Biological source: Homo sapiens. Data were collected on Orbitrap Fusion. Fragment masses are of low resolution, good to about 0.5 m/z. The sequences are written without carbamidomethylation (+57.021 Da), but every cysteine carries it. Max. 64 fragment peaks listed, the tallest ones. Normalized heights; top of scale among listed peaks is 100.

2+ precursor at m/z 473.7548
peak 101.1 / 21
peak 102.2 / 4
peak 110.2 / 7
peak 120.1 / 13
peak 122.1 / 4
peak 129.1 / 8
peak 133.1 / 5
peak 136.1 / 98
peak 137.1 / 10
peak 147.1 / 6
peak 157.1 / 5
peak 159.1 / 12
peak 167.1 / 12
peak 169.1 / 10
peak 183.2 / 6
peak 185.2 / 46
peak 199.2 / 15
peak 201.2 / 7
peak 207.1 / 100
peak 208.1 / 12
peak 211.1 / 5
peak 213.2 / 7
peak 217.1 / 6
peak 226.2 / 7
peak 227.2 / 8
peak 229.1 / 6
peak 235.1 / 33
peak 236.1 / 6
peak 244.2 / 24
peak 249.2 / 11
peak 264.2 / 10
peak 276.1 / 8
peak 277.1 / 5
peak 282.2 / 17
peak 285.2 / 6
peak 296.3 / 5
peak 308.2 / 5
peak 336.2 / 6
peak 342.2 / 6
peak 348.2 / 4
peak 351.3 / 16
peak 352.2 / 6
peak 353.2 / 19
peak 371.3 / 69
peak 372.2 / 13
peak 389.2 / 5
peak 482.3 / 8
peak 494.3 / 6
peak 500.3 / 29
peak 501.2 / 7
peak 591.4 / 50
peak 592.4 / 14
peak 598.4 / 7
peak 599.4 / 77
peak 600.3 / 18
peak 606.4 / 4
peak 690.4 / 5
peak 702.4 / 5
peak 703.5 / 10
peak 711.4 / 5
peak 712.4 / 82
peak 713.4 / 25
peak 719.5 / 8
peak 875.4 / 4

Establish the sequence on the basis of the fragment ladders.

The neutral mass calculated from the precursor m/z 473.7548 and charge 2+ is 945.495 Da.

From a start of water plus a proton (19.018), the y ions read from the C-terminal end:
y? 185.2: +166.2 = a gap that this step does not resolve
y? 371.3: +186.1 = W
y? 500.3: +129.0 = E
y? 599.4: +99.1 = V
y? 712.4: +113.0 = L/I
y? 875.4: +163.0 = Y
Subtracting the last y ion from MH+: 71.1 = A

For the b series, read from the N-terminus and start from a proton (1.007):
b2 235.1: +234.1 = possibly A + Y, or F + S, or H + P, or M(+15.99) + S
b3 348.2: +113.1 = L/I

Result: AYLVEW<gap 166.2>, incomplete where a mass is shown. Leu and Ile weigh the same, so both are written L.

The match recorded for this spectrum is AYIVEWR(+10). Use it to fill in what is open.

The gap of 166.2 is R(+10), calculated 166.109.
Whole peptide: calculated 945.495 Da, measured 945.495.

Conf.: confident
Assigned peaks:
185.2 y1
371.3 y2
500.3 y3
599.4 y4
712.4 y5
875.4 y6
235.1 b2
348.2 b3
167.1 y1-18
353.2 y2-18
482.3 y3-18
217.1 b2-18
207.1 a2
136.1 imm Y
159.1 imm W
372.2 y2+i
501.2 y3+i
600.3 y4+i
713.4 y5+i